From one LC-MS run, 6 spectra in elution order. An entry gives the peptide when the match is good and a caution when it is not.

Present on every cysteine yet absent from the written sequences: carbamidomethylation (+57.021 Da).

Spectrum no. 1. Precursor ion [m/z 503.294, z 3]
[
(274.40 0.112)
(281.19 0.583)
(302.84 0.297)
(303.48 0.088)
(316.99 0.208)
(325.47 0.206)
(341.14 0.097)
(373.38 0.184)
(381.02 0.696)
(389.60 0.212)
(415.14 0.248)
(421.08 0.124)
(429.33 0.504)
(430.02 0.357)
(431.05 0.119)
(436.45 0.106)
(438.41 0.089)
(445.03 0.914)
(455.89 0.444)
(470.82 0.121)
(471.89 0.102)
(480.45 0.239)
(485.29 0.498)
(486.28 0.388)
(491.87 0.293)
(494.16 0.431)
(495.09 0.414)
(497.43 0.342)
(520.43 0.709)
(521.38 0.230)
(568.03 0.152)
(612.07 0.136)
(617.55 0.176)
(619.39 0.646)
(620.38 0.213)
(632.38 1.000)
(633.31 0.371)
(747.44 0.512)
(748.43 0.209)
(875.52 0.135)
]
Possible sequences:
- AGRPLHQQVFVVR at M+1 - 99%
Theoretical neutral mass: 1505.8579 Da | From protein: COP-II coat subunit (CHLRE_02g091150v5, A0A2K3E191) | Order not fixed by the main ion series: A1-R3, P4-H6, V12-R13
Annotated peaks: 316.99 [b6^2], 373.38 [y3], 381.02 [b7^2], 438.41 [y7^2], 445.03 [b8^2 or b12^3], 485.29 [b9-H2O^2], 494.16 [b9^2], 520.43 [y4], 521.38 [y4 M+1], 568.03 [b10^2], 612.07 [y10^2], 617.55 [b11^2], 619.39 [y5], 620.38 [y5 M+1], 632.38 [b6], 633.31 [b6 M+1], 747.44 [y6], 748.43 [y6 M+1], 875.52 [y7]

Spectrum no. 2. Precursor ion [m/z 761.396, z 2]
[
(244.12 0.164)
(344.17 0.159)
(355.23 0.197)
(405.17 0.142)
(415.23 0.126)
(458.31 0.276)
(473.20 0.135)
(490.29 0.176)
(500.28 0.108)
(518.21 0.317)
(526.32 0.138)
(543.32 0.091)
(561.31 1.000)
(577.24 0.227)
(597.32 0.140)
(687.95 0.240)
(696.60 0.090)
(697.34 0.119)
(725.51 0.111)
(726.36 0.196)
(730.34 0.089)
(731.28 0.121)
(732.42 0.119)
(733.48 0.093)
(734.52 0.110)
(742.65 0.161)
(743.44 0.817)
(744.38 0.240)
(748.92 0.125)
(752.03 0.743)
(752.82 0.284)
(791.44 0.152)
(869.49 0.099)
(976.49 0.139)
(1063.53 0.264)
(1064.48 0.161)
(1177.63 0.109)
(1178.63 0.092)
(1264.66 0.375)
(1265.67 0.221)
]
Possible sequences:
- KQSGGSGQFADVAIR at M+1 - 99%
Theoretical neutral mass: 1519.7743 Da | From protein: Elongation factor G, chloroplastic (CHLRE_02g076250v5, A0A2K3E076) | Order not fixed by the main ion series: G7-Q8, F9-R15
Annotated peaks: 344.17 [b3], 458.31 [y4 or b5], 687.95 [y14-H2O^2], 697.34 [y14^2], 730.34 [b8], 752.03 [parent-H2O^2], 791.44 [y7], 976.49 [y9], 1063.53 [y10], 1064.48 [y10 M+1], 1177.63 [y12], 1178.63 [y12 M+1], 1264.66 [y13], 1265.67 [y13 M+1]

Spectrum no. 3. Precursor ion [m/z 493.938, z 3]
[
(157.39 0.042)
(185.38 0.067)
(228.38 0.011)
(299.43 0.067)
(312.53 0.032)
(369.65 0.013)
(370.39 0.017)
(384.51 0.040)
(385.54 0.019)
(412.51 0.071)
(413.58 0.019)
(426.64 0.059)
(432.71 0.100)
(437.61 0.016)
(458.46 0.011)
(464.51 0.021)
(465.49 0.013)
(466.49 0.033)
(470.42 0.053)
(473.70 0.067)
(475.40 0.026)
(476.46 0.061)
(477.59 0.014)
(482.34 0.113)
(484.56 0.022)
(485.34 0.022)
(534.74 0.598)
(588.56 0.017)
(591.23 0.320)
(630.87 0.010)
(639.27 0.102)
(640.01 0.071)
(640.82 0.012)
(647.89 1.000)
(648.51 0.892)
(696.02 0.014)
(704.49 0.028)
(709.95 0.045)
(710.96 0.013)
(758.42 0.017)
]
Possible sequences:
- ALNLSELDTHLPR at M+1 - 99%
Theoretical neutral mass: 1477.7889 Da | From protein: UTP23 sensor motif region domain-containing protein (CHLRE_11g480800v5, A0A2K3D8Q4) | Order not fixed by the main ion series: S5-D8, T9-R13
Annotated peaks: 185.38 [b2], 299.43 [b3], 312.53 [y5^2], 412.51 [b4], 413.58 [b4 M+1], 432.71 [y11^3], 534.74 [y9^2], 591.23 [y10^2], 639.27 [y11-H2O^2], 647.89 [y11^2], 704.49 [y12^2]

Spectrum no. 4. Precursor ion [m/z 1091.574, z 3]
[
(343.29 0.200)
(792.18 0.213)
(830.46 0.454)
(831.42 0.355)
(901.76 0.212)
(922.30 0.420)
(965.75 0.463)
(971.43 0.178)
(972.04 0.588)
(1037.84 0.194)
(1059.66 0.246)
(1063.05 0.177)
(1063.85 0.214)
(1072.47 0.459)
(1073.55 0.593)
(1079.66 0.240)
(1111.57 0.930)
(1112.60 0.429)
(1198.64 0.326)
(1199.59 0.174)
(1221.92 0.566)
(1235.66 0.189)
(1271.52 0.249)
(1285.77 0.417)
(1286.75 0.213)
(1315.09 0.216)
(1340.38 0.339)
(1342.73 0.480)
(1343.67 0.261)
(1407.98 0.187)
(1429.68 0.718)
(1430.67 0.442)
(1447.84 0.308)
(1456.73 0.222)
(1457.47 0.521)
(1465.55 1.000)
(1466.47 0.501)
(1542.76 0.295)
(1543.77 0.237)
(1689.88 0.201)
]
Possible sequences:
- FIVPHHVTKPGQQLFLSGSSPALGEWDPAR at M+1 - 95%
Theoretical neutral mass: 3270.6938 Da | From protein: CBM20 domain-containing protein (CHLRE_09g394547v5, A0A2K3DEF9) | Order not fixed by the main ion series: F1-H6, V7-K9, P10-Q13, P21-L23, G24-E25, P28-R30
Annotated peaks: 343.29 [y3], 792.18 [b14^2], 830.46 [y7], 901.76 [y17^2], 922.30 [b16^2], 965.75 [b17^2], 1037.84 [b19^2], 1059.66 [b9], 1111.57 [y10], 1112.60 [y10 M+1], 1198.64 [y11], 1199.59 [y11 M+1], 1221.92 [y23^2 or b23^2], 1271.52 [y24^2], 1285.77 [y12], 1286.75 [y12 M+1], 1315.09 [b25^2], 1342.73 [y13], 1343.67 [y13 M+1], 1407.98 [b26^2], 1429.68 [y14], 1430.67 [y14 M+1], 1465.55 [b27^2], 1542.76 [y15], 1543.77 [y15 M+1], 1689.88 [y16]

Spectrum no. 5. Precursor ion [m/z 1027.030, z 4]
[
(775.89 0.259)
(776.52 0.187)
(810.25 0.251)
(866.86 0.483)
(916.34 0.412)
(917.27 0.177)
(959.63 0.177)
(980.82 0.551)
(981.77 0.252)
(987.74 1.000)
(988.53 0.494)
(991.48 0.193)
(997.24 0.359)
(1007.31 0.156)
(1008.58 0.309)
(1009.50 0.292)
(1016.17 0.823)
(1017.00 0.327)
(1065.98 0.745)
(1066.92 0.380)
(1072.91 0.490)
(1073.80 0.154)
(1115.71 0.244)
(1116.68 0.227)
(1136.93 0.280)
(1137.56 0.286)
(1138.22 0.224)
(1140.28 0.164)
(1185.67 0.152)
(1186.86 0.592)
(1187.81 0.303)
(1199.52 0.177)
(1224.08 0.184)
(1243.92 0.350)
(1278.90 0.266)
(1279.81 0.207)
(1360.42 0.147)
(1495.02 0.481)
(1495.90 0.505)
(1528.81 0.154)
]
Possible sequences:
- KVHPSPLTIAAPATYAIVEIGGTQMFVEPGKWYTCNR at M+2 - 80%
- KVHPSPLTIAAPATYAIVEIGGTQMFVEPGKWYTCN[Deamidated]R at M+1 - 5%
- another sequence or form - 15%
The 1 Da shift has two readings: isotope or deamidation.
From protein: Uncharacterized protein (CHLRE_06g299000v5, A8IP00)
Annotated peaks (best match): 810.25 [b16^2], 866.86 [b17^2], 916.34 [b18^2], 980.82 [b19^2], 987.74 [y16^2], 997.24 [y26^3], 1016.17 [y17^2], 1065.98 [b21^2], 1072.91 [y18^2], 1115.71 [b11], 1136.93 [y19^2], 1185.67 [y32^3 or b33^3], 1186.86 [y20^2], 1278.90 [y22^2], 1360.42 [y23^2], 1495.02 [y26^2]

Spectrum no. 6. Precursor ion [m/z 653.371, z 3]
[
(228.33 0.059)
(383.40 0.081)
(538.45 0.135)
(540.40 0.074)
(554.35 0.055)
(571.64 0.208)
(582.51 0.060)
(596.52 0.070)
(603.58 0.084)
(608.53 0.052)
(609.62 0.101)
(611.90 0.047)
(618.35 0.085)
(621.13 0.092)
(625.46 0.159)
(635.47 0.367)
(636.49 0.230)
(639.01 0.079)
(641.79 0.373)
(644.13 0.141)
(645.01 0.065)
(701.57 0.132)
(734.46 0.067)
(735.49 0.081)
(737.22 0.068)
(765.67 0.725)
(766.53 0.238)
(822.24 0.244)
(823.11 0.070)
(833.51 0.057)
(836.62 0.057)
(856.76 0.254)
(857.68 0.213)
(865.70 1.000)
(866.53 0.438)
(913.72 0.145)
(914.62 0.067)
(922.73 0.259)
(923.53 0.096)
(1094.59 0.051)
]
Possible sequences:
- INSLGALAASLLVYGHVMK at M+1 - 99%
Theoretical neutral mass: 1956.0867 Da | From protein: Uncharacterized protein (CHLRE_03g167250v5, A0A2K3DWU0) | Order not fixed by the main ion series: L7-A8, A9-L12, Y14-K19
Annotated peaks: 228.33 [b2], 538.45 [b6-H2O], 603.58 [b13-H2O^2], 609.62 [y11^2], 701.57 [y13^2], 734.46 [y6], 737.22 [y14^2], 765.67 [y15^2], 822.24 [y16^2], 833.51 [y7], 856.76 [y17-H2O^2], 865.70 [y17^2], 913.72 [y18-H2O^2], 922.73 [y18^2]

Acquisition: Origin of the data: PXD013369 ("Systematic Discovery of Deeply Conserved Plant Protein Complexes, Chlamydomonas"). Source organism: Chlamydomonas reinhardtii. The sample: run type: fraction series; material: whole cells; fraction: 50. Proteins were digested with trypsin. Dissociation method: CID. Fragment masses are of low resolution, good to about 0.5 m/z.